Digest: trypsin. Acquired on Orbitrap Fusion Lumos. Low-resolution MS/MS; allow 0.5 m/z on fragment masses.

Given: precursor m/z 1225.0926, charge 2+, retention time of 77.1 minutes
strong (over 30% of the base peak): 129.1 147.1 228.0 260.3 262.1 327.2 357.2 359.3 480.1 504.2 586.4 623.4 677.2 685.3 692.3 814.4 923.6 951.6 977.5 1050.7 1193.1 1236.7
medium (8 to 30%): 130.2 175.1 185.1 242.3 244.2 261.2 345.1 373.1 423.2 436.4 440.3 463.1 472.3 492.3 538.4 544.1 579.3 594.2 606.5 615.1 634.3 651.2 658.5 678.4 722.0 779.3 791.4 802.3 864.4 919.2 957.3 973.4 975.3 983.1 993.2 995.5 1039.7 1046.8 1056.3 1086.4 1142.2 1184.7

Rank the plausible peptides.
LENM(+15.99)FANM(+15.99)TEGEVHEVNIVLK, probability 99%

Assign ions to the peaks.
mz,ion
129.1,y_1-H2O
147.1,y_1
242.3,y_2-H2O
260.3,y_2
357.2,b_3
359.3,y_3
472.3,y_4
504.2,b_4
586.4,y_5
634.3,b_5-NH3
651.2,b_5
685.3,y_6
814.4,y_7
864.4,y_15²⁺
951.6,y_8
973.4,y_17²⁺
1050.7,y_9
1236.7,y_11

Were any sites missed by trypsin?
No missed sites.

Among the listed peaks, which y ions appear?
y1, y2, y3, y4, y5, y6, y7, y8, y9, y11, y15 and y17.

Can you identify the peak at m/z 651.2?
m/z 651.2 corresponds to b_5, i.e. the first 5 residues (LENMF), charge 1+.

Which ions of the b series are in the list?
b3, b4 and b5.